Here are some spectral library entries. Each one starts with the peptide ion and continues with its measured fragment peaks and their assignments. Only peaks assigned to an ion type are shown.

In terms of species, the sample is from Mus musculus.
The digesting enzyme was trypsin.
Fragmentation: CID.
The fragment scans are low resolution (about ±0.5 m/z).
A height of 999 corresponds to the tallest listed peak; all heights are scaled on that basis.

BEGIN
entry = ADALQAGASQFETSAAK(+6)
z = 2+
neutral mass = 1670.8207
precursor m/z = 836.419
#ProductMz  rel. int.  ion
364.12  72  y_4-H2O
382.32  102  y_4
481.22  90  b_5-H2O
499.31  69  b_5
523.31  87  y_10++
570.27  371  b_6
609.20  82  b_7-H2O
759.34  164  y_7
913.38  103  b_10
974.38  977  y_9
975.35  236  y_9 isotope
1045.51  251  y_10
1102.46  999  y_11
1103.56  167  y_11 isotope
1173.58  595  y_12
1174.58  191  y_12 isotope
1290.71  99  b_13
1301.50  83  y_13
1519.68  74  b_16
END
Probability correct: 99%

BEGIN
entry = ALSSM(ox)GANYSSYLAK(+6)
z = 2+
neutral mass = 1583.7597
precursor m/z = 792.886
#ProductMz  rel. int.  ion
224.19  36  y_2
272.14  37  b_3
337.23  176  y_3
488.19  84  b_5-H2O
500.19  167  y_4
501.24  39  y_4 isotope
506.22  126  b_5
545.30  35  b_6-H2O
587.30  299  y_5
588.23  86  y_5 isotope
613.93  158  y_11++
634.34  115  b_7
657.32  200  y_6-NH3 or y_12++
674.35  736  y_6
675.33  134  y_6 isotope
700.94  820  y_13++
731.30  49  b_8-NH3
748.20  95  b_8
757.31  88  y_14++
784.07  266  parent-H2O++
837.41  437  y_7
838.41  94  y_7 isotope
893.39  40  b_9-H2O
894.36  66  b_9-NH3
911.29  126  b_9
951.46  646  y_8
952.49  201  y_8 isotope
981.44  42  b_10-NH3
998.43  103  b_10
1022.43  152  y_9
1023.48  82  y_9 isotope
1079.57  999  y_10
1080.52  430  y_10 isotope
1226.53  227  y_11
1227.64  121  y_11 isotope
1248.62  95  b_12
1249.58  44  b_12 isotope
1313.57  110  y_12
1314.54  71  y_12 isotope
1343.57  62  b_13-H2O
1344.53  66  b_13-NH3
1361.56  163  b_13
1362.62  71  b_13 isotope
1400.63  157  y_13
1401.59  71  y_13 isotope
1415.50  62  b_14-NH3
1432.58  111  b_14
1433.55  65  b_14 isotope
END
Probability correct: 99%

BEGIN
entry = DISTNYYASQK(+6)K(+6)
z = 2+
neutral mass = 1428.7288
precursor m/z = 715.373
#ProductMz  rel. int.  ion
229.19  80  b_2
399.07  73  b_4-H2O
502.28  326  y_4
513.33  62  b_5-H2O
573.32  397  y_5
601.32  999  y_10++
657.93  872  y_11++
694.33  355  b_6
706.36  446  parent-H2O++
736.38  713  y_6
829.36  59  a_7
899.45  416  y_7
900.47  122  y_7 isotope
928.42  103  b_8
996.52  81  y_8-NH3
1013.53  457  y_8
1014.46  155  y_8 isotope
1097.59  54  y_9-NH3
1114.54  204  y_9
1115.65  58  y_9 isotope
1201.66  459  y_10
END
Probability correct: 99%